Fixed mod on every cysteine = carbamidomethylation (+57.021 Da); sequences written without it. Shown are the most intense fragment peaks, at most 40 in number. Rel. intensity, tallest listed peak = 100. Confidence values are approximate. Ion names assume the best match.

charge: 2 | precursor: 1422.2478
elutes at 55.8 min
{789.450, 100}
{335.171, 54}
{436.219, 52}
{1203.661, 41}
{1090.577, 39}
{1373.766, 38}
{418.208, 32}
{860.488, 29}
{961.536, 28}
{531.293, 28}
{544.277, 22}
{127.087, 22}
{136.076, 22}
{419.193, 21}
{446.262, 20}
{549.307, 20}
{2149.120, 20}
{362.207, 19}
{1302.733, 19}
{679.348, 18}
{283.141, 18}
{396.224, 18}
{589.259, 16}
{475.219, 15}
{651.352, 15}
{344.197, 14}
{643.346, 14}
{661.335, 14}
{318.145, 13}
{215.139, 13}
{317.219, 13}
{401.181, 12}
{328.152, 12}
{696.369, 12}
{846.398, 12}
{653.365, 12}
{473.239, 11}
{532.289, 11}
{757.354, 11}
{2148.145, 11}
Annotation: {"y_3": 317.219, "y_4": 446.262, "y_7": 789.450, "y_8": 860.488, "y_9": 961.536, "y_10": 1090.577, "y_11": 1203.661, "y_12": 1302.733, "y_13": 1373.766, "b_2": 335.171, "b_3": 436.219, "b_4": 549.307, "b_5": 696.369, "b_2-NH3": 318.145, "b_3-H2O": 418.208, "b_3-NH3": 419.193, "b_4-H2O": 531.293, "b_5-NH3": 679.348, "int TL": 215.139, "int PTE": 328.152, "int PFV": 344.197, "int TLF": 362.207, "int PFVE": 473.239, "int FPTE": 475.219, "int PFVEA": 544.277, "int PTEFN": 589.259, "int PFVEAV": 643.346, "imm Y": 136.076}
Proposed sequence: YK(carb)TLFPTEFNSVAVIETAPFVEAVK, high
PTMs: carbamylation on K2
Elemental formula: C134H203N29O39
Intensity explained: 81%
Bond coverage: 13 of 24
Species: Streptomyces coelicolor
Neutral mass: 2842.481 Da

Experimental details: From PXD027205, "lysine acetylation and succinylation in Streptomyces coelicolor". Sample source (organism): Streptomyces coelicolor. Sample details: strain: M145; material: mycelium cells; medium: TSB with 50 mM glucose; time: log phase, 2 days. Protein digestion was performed with trypsin. Precursors were fragmented using HCD; instrument: Q Exactive HF-X.